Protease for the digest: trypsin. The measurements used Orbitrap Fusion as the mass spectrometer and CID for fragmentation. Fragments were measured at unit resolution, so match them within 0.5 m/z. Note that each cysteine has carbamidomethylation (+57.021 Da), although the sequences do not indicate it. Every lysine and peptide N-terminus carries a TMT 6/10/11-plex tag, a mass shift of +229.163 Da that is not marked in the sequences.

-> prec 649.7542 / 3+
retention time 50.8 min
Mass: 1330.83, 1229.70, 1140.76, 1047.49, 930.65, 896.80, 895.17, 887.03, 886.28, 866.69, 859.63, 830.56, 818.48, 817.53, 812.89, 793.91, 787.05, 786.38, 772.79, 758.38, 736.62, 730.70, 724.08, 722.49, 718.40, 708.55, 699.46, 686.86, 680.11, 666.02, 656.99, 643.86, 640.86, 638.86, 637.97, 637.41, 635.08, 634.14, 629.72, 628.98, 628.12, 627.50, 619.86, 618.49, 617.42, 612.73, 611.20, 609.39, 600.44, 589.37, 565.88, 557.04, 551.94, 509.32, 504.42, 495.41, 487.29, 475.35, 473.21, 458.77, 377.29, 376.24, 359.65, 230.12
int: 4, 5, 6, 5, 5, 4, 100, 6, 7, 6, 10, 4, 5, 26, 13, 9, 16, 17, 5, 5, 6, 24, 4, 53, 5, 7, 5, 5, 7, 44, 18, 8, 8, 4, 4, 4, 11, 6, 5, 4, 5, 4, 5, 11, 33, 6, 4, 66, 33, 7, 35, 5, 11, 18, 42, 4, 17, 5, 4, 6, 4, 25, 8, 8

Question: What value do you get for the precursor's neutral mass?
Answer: Result 1946.241 Da; calc: (m/z − 1.00728) × 3.

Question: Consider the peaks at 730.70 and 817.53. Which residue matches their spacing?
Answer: A gap of 86.83 fits serine (S), residue mass 87.03.

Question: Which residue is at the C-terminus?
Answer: K, that is, lysine.

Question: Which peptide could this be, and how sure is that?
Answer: MKPTTISLLQK
Match confidence: very strong, 99%

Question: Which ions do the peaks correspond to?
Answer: 376.24 y1, 377.29 y1 isotope, 458.77 b4++, 487.29 y2-NH3, 504.42 y2, 509.32 b5++, 565.88 b6++, 600.44 b7-H2O++ or y3-NH3, 609.39 b7++, 617.42 y3, 618.49 y3 isotope, 643.86 precursor-H2O+++, 656.99 b8-H2O++, 666.02 b8++, 718.40 b2, 722.49 b9++, 730.70 y4, 786.38 b10++, 793.91 y10++, 817.53 y5, 818.48 y5 isotope, 930.65 y6, 1229.70 y9, 1330.83 b8

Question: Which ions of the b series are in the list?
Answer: b2, b4, b5, b6, b7, b8, b9 and b10.